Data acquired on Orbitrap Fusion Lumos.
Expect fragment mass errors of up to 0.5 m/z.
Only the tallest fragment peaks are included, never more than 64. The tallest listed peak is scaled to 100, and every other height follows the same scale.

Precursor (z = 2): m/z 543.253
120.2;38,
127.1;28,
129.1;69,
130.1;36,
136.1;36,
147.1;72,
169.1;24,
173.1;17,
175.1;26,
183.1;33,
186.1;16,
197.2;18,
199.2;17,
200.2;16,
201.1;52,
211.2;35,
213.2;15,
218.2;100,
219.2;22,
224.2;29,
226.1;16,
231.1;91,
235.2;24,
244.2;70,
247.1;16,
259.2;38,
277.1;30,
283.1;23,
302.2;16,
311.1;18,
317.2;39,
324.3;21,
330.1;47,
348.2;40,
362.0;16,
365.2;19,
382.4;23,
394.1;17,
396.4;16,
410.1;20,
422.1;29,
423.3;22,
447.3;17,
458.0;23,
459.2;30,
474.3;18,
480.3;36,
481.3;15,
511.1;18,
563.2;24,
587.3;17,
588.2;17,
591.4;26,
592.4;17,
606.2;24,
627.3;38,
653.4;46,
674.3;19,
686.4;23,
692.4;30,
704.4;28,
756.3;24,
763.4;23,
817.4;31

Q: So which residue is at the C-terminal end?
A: Lysine [K].

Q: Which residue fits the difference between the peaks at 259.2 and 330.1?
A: Observed 70.9, residue mass 71.0, matched to alanine (A).

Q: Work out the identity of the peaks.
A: 147.1: y1 +K, 218.2: y2 +A, 317.2: y3 +V, 480.3: y4 +Y, 627.3: y5 +M[Oxidation], 756.3: y6 +E, 259.2: b2 +[Ammonia-loss]-QF, 330.1: b3 +A, 459.2: b4 +E, 606.2: b5 +M[Oxidation], 129.1: y1-H2O, 231.1: a2, 302.2: a3, 120.2: imm F, 136.1: imm Y, 481.3: y4 isotope

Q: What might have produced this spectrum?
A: [Ammonia-loss]-QFAEM[Oxidation]YVAK
Estimated probability: 99%

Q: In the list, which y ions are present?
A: y1, y2, y3, y4, y5 and y6.

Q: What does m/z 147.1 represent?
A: The peak at m/z 147.1 is assigned to y1, which represents the last residue (K), charge 1+.

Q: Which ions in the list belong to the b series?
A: b2, b3, b4 and b5.